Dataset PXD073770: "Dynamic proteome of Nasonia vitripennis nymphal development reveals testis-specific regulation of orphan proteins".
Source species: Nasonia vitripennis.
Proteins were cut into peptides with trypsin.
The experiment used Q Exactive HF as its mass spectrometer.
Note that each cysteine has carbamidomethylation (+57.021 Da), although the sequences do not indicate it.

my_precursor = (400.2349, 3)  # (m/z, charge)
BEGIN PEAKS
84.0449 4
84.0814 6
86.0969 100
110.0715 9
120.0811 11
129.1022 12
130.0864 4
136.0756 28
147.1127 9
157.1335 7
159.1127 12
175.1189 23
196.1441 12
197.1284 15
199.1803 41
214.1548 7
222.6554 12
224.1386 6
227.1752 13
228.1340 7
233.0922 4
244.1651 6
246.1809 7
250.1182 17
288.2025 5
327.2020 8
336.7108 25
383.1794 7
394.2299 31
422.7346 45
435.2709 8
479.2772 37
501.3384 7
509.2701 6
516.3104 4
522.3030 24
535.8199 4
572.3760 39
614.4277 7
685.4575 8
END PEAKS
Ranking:
  QLLGDVELRR (0.99)
Formula: C51H91N17O16 | Precursor mass error: -0.1 ppm | Explained intensity: 51% | Backbone bonds with an ion: 6 of 9
Fragment matches: 175.1189 y1+ +R, 222.6554 y3++ +LR, 336.7108 y5++ +VE, 422.7346 y7++ +GD, 479.2772 y8++ +L, 535.8199 y9++ +L, 224.1386 b2-H2O+, 509.2701 b5-H2O+, 214.1548 a2+, 199.1803 internal LL-CO, 227.1752 internal LL, 84.0449 Imm-E-H2O, 86.0969 Imm-L/I